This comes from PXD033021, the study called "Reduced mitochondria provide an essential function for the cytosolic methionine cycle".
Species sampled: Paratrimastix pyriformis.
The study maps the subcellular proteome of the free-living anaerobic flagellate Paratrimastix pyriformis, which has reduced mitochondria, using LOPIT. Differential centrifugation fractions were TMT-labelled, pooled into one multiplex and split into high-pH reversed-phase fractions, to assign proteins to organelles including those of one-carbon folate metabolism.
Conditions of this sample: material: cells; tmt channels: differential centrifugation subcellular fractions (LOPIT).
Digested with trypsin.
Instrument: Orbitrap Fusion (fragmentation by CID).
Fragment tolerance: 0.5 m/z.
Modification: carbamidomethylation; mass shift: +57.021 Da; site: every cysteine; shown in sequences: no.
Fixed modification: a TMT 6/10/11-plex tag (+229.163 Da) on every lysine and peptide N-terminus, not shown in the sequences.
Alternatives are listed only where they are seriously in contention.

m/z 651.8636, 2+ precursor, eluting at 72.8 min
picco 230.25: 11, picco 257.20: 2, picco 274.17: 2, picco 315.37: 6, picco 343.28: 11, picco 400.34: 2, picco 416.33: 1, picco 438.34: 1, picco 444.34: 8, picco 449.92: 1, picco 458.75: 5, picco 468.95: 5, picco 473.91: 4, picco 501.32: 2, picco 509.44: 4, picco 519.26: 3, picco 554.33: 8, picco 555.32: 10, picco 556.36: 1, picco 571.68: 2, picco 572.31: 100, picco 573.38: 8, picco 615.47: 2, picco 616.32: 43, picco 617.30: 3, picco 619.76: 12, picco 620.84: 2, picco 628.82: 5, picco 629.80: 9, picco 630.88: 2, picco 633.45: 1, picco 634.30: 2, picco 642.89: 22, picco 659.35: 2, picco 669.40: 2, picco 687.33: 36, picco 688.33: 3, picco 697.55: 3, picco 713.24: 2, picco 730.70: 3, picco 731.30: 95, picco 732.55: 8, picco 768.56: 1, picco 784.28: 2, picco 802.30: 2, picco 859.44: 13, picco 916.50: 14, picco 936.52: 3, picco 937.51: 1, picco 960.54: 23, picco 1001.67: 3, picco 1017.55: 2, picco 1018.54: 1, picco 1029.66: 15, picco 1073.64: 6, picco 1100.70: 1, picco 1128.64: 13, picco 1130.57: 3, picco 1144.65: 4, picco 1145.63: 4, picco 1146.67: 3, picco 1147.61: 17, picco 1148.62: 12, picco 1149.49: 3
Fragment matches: y2 +VR (274.17); y5 +QGI (572.31); y6 +D (687.33); y9 +TGD (960.54); b1 +L (343.28); b3 +TG (501.32); b4 +D (616.32); b5 +D (731.30); b7 +QG (916.50); b8 +I (1029.66); b9 +V (1128.64); y2-17 (257.20); y5-18 (554.33); y5-17 (555.32); y6-18 (669.40); a1 (315.37); a2 (416.33); a8 (1001.67); y4 or b2 (444.34); y8 or b6 (859.44); precursor-18^2 (642.89); y5-17 M+1 (556.36); y5 M+1 (573.38); b4 M+1 (617.30); y6 M+1 (688.33)
Call: LTGDDQGIVR (prob. 99%)
Modified residues: only the fixed ones
Mass error: -1.2 ppm
Explained intensity: 74%
Bond coverage: 7 of 9
Source protein: Narbonolide/10-deoxymethynolide synthase PikA1 (PAPYR_8948, A0ABQ8U9J5)